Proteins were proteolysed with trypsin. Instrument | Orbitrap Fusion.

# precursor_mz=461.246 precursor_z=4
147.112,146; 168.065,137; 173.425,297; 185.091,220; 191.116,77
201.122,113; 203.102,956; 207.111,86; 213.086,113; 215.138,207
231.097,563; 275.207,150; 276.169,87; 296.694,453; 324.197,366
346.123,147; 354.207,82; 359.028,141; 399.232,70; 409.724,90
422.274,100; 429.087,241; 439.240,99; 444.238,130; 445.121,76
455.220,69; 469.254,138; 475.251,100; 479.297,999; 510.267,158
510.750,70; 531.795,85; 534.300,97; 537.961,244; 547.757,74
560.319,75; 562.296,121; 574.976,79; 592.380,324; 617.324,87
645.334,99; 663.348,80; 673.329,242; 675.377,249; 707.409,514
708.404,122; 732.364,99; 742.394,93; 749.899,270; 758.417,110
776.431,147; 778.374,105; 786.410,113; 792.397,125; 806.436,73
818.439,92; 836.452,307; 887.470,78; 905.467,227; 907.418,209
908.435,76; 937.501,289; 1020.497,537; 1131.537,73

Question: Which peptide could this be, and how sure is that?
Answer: TELERYLTEDLGFKK - 0.99

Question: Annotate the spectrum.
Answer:
y(1): 147.11
y(2): 275.21
y(3): 422.27
y(4): 479.30
y(5): 592.38
y(5)(2+): 296.69
y(6): 707.41
y(6)(2+): 354.21
y(7): 836.45
y(8): 937.50
y(8)(2+): 469.25
y(12)(2+): 749.90
y(13)(2+): 806.44
y(13)(3+): 537.96
b(2): 231.10
b(6): 792.40
b(7): 905.47
y(7)-H2O: 818.44
y(7)-H2O(2+): 409.72
b(2)-H2O: 213.09
b(4)-H2O: 455.22
b(7)-H2O: 887.47
b(7)-H2O(2+): 444.24
b(11)-H2O(2+): 673.33
a(2): 203.10
LT internal: 215.14
FK internal: 276.17
TED internal: 346.12
LER internal: 399.23
RYLT internal: 534.30
LERY internal: 562.30

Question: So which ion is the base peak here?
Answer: For m/z 479.297, the assignment is y(4): the last 4 residues (GFKK), charge 1+.

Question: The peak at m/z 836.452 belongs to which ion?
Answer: Identity of m/z 836.452: y(7) - the last 7 residues (EDLGFKK), charge 1+.

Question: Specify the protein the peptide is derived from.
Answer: D-galactose/methyl-galactoside binding periplasmic protein MglB (ABID13_000051, A0A3E2VFC3, Enterocloster citroniae), residues 89 to 103 (shared; other genes: 1).

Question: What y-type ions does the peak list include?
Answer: y1, y2, y3, y4, y5, y6, y7, y8, y12 and y13.